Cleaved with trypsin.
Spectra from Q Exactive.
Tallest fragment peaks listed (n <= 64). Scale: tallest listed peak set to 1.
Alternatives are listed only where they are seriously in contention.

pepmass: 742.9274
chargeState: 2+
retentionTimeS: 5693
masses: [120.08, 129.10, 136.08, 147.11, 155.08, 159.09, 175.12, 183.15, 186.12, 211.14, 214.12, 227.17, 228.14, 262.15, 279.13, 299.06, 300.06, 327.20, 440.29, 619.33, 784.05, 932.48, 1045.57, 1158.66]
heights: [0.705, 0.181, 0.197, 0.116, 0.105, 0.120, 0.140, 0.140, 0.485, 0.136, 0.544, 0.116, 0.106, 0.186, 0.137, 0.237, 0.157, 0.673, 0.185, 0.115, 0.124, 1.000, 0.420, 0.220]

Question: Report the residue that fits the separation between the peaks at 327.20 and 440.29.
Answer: A residue mass of 113.08, that of leucine or isoleucine (L/I), matches the observed gap of 113.09.

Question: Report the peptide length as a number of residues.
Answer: Residue count: 13.

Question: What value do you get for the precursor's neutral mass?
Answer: 1483.840 Da, found by subtracting 1.00728 from the m/z and multiplying the difference by 2.

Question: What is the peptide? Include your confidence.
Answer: NVIILPTFPLDSR (0.99)

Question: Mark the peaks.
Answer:
175.12,y1
262.15,y2
932.48,y8
1045.57,y9
1158.66,y10
214.12,b2
327.20,b3
440.29,b4
186.12,a2
183.15,internal LP-CO
211.14,internal LP
227.17,internal II
120.08,imm. F